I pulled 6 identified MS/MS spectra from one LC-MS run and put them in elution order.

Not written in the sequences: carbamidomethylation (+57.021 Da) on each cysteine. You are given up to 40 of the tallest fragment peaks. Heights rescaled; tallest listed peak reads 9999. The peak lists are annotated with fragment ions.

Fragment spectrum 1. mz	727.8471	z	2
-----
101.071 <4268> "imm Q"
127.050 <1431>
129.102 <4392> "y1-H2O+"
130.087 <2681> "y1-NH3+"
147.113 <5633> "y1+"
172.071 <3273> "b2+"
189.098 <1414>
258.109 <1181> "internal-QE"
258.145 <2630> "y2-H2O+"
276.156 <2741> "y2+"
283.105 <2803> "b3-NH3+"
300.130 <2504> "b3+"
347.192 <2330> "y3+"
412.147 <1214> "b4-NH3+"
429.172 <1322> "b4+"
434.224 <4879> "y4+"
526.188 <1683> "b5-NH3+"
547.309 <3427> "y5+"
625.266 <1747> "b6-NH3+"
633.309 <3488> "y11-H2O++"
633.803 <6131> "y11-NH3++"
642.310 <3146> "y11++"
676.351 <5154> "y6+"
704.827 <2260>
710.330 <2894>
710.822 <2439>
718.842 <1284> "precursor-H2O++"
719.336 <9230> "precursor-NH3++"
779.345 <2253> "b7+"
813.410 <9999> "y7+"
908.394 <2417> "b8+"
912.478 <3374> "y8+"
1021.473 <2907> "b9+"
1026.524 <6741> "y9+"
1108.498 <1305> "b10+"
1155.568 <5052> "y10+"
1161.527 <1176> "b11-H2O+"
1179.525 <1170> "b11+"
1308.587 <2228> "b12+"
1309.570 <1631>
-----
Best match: GNQENVHELSAEK
Certainty: almost certain, 99%

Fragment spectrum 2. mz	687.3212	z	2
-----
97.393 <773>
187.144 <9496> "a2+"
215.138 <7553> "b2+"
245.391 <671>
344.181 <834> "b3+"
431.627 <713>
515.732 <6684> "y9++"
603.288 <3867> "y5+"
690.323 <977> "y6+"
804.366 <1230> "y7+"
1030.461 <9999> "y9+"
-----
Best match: TLEPENSPNNMK
Certainty: highly likely, 90%

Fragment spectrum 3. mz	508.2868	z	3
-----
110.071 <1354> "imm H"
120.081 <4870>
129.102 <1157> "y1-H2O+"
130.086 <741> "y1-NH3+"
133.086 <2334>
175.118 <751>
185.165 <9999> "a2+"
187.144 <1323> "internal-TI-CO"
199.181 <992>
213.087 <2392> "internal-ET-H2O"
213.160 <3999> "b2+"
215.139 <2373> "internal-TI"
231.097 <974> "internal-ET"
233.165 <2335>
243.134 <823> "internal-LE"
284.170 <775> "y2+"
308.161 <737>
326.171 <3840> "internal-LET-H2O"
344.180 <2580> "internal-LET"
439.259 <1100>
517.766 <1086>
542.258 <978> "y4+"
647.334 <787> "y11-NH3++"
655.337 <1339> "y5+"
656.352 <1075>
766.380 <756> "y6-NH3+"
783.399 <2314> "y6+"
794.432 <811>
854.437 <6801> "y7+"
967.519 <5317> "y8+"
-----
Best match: VLETILAQIEEHK
Certainty: almost certain, 99%

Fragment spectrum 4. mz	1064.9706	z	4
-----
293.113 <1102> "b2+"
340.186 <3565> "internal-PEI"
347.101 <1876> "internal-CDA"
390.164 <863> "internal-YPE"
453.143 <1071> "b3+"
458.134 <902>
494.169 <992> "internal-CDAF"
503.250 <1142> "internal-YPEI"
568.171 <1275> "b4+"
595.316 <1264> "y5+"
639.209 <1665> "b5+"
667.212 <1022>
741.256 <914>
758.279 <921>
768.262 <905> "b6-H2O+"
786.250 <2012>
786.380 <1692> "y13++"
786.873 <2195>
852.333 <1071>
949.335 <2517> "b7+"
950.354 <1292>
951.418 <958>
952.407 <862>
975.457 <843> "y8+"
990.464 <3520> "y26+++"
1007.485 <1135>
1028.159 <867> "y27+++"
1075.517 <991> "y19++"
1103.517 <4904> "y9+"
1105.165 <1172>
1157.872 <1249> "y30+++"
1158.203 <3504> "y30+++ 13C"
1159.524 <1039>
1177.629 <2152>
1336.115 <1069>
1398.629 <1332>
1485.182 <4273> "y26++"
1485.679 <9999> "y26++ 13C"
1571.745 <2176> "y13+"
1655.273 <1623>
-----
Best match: YECDAFYPEIPSDYEEVHGVEGVPEELQHENGVTYR
Certainty: highly likely, 90%

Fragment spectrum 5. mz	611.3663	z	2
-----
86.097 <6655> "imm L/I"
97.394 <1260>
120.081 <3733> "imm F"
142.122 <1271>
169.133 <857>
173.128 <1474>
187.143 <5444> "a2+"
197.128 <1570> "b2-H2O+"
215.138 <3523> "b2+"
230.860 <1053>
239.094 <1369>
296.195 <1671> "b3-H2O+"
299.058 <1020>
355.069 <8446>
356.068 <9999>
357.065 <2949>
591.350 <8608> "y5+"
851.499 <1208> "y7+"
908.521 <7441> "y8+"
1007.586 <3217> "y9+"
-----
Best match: LTVGFLPFLSK
Certainty: highly likely, 90%

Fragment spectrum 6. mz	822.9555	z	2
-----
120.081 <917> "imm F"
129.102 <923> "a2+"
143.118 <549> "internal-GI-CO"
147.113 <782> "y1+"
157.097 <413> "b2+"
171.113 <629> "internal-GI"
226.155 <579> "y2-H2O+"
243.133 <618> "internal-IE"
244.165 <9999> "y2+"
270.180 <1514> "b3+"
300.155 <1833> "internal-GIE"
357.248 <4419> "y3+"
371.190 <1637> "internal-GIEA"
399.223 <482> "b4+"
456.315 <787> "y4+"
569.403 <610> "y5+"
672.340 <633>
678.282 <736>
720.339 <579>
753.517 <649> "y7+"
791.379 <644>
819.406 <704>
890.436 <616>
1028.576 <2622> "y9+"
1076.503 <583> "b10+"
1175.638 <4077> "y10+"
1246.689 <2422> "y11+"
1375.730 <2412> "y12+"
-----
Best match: VGIEAFCDALLVIPK
Certainty: almost certain, 99%

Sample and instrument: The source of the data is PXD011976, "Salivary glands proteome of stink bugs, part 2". Species sampled: Nezara viridula. The sample: material: salivary glands; sex and stage: mature female; extract: soluble protein extract, trypsin digest. Proteins were digested with trypsin. Instrument = Q Exactive Plus.